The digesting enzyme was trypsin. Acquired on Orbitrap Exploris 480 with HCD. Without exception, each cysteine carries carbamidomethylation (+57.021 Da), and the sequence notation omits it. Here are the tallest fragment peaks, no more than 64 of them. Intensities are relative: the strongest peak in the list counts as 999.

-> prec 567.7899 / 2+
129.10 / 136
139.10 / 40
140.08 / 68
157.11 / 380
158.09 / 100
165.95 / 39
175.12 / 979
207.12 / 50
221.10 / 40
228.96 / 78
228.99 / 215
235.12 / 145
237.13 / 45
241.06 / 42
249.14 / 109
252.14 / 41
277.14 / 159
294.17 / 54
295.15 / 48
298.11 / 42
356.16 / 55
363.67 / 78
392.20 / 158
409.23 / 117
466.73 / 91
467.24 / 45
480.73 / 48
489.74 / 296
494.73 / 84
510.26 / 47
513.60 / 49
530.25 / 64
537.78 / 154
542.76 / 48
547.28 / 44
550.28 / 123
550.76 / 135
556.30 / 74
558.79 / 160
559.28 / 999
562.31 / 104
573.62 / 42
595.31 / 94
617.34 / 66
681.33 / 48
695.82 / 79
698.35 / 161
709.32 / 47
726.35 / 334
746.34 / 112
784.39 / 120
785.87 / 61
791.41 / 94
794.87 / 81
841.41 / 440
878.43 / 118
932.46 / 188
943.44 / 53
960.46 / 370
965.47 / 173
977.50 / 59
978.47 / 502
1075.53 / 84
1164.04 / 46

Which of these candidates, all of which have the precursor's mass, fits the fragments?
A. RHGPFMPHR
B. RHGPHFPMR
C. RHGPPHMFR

Candidate A, RHGPFMPHR.

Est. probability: 99%
Peak annotations: 175.12 = y1, 409.23 = y3, 784.39 = y6, 841.41 = y7, 978.47 = y8, 489.74 = y8^2, 294.17 = b2, 595.31 = b5, 726.35 = b6, 363.67 = b6^2, 960.46 = b8, 480.73 = b8^2, 157.11 = y1-18, 158.09 = y1-17, 295.15 = y2-17, 392.20 = y3-17, 277.14 = b2-17, 709.32 = b6-17, 943.44 = b8-17, 698.35 = a6, 558.79 = prec-18^2, 559.28 = prec-17^2, 207.12 = int(PH-28), 235.12 = int(PH)